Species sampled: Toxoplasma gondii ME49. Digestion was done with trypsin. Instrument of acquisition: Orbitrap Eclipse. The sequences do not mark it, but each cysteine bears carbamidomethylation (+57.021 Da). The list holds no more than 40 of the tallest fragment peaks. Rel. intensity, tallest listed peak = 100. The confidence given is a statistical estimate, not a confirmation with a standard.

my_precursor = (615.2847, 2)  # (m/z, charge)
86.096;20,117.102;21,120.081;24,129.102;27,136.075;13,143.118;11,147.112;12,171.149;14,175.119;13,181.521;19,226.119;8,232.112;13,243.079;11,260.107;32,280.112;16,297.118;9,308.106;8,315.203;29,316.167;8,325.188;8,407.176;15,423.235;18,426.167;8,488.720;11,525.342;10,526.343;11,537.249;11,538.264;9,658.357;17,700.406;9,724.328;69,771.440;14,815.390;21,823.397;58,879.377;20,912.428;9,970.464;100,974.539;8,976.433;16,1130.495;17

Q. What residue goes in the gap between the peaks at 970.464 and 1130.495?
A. The spacing of 160.031 matches cysteine (C) with carbamidomethylation, whose residue mass is 160.031.

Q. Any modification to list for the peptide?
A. Negative.

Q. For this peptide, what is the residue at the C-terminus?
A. That is arginine (R).

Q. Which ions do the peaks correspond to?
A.
y(1) +R 175.119
y(3) +FT 423.235
y(4) +D 538.264
y(6) +GE 724.328
y(7) +V 823.397
y(8) +F 970.464
y(9) +C 1130.495
b(2) +VC 260.107
b(3) +F 407.176
a(2) 232.112
int(CF-CO) 280.112
int(CF) 308.106
immonium F 120.081

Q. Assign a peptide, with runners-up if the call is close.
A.
1. VCFVGEDFTR | 99%

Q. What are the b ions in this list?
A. b2 and b3.

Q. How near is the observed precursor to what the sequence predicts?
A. The error is +0.2 ppm relative to the theoretical m/z of 615.2846.